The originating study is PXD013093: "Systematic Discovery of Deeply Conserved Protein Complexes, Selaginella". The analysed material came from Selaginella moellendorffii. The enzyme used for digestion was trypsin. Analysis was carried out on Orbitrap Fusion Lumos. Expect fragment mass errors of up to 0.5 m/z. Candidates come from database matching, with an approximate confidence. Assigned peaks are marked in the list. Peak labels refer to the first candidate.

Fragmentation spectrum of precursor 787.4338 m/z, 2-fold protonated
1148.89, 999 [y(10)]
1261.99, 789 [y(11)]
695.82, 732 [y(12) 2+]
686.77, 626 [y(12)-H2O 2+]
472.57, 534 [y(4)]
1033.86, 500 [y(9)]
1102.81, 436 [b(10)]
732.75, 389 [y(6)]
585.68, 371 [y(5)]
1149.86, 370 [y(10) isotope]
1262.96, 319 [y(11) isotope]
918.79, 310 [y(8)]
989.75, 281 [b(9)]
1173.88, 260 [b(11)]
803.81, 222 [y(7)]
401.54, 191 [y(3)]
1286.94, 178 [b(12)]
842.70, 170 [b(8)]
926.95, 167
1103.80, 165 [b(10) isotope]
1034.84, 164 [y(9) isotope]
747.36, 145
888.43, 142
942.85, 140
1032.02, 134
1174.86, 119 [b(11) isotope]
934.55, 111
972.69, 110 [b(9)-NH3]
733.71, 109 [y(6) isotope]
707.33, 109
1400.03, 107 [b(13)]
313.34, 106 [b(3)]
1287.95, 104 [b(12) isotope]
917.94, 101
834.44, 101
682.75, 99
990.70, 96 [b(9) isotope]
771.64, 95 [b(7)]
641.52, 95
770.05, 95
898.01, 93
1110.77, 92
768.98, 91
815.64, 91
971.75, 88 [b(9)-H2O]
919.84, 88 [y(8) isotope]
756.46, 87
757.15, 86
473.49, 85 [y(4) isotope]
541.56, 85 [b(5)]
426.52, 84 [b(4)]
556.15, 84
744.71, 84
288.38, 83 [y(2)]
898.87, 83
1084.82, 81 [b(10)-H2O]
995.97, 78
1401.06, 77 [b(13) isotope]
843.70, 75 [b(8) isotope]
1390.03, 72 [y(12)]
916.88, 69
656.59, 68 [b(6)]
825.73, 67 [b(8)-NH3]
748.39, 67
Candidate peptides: {"ALQLDDDAFIALLR": 0.99}
Formula: C71H116N18O22; Precursor error: +1.2 ppm; Intensity explained: 80%; Cleavages seen: 12 of 13; Observed mass: 1572.853 Da